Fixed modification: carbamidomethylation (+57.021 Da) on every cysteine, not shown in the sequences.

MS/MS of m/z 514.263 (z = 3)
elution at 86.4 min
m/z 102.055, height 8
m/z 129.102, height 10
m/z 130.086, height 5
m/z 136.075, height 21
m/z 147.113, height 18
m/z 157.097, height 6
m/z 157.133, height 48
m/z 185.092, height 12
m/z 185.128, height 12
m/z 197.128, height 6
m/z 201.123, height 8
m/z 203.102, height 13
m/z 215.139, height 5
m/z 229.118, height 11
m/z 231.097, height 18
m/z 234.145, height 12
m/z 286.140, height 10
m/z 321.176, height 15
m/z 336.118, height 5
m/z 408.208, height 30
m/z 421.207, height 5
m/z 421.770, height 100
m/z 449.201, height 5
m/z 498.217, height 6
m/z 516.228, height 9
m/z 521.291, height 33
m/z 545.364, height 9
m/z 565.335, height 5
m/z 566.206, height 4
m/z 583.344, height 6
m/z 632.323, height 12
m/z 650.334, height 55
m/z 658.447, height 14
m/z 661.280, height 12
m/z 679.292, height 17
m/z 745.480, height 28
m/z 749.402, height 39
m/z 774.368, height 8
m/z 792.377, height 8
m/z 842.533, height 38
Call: TEIGDYLVELSSSK
Posterior probability: 0.99
Modified residues: none
Formula: C67H109N15O26
Monoisotopic mass: 1539.7668 Da
Intensity explained: 57%
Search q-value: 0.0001
What each peak is: {"immonium E": 102.06, "y1-H2O": 129.10, "y1-NH3": 130.09, "immonium Y": 136.08, "y1": 147.11, "internal LS": 201.12, "a2": 203.10, "internal VE": 229.12, "b2": 231.10, "y2": 234.15, "internal IGD": 286.14, "y3": 321.18, "internal GDY": 336.12, "y4": 408.21, "internal IGDY": 449.20, "b5-H2O": 498.22, "b5": 516.23, "y5": 521.29, "y6-H2O": 632.32, "y6": 650.33, "b6-H2O": 661.28, "b6": 679.29, "y7": 749.40, "b7-H2O": 774.37, "b7": 792.38}
Probably co-isolated: AIPSLATLLK (2+), giving b2 185.13, y5 545.36, y6 658.45, y7 745.48, y8 842.53

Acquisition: The sample was prepared from Marchantia polymorpha. Conditions of this sample: run type: fraction series; material: thallus with rhizoids; pooled conditions: Tak-1, Tak-2, Mpfer-1, Mpmri-1; extract: strong cation exchange fractionation; fraction: SCX fraction 7. The protein sample was treated with trypsin for digestion. Instrument: Q Exactive Plus; fragmentation: HCD.